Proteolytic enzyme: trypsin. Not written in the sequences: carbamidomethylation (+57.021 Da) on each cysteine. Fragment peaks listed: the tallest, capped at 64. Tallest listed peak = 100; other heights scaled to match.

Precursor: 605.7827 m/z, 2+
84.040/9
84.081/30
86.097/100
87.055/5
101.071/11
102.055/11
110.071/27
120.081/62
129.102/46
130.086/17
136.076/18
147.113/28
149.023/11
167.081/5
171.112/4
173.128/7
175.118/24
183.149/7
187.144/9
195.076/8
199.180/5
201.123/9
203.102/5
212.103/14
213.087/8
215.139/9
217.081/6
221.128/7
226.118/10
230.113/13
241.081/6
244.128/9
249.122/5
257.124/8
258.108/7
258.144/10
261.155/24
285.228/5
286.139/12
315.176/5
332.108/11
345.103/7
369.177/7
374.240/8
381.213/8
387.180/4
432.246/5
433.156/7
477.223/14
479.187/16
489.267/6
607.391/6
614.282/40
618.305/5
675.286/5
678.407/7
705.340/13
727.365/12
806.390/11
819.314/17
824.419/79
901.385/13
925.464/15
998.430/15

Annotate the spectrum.
ion	m/z
y1	147.113
y2	261.155
y3	374.240
y4	489.267
y5	618.305
y6	705.340
y7	806.390
b2	258.108
y1-18	129.102
y1-17	130.086
y2-17	244.128
b2-17	241.081
b7-18	819.314
a1	101.071
a2	230.113
int(SED)	332.108
int(TSED)	433.156
imm. K-17	84.081
imm. L/I	86.097
imm. N	87.055
imm. E	102.055
imm. F	120.081

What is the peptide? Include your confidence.
QEFTSEDINK - very strong, 99%

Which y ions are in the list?
y1, y2, y3, y4, y5, y6 and y7.

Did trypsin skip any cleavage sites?
Zero.

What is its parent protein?
Ubx6(Yeast)-related (G4VBJ2), residues 276 to 285.

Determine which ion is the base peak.
The ion imm. L/I gives the peak at m/z 86.097; it corresponds to the immonium ion of leucine or isoleucine.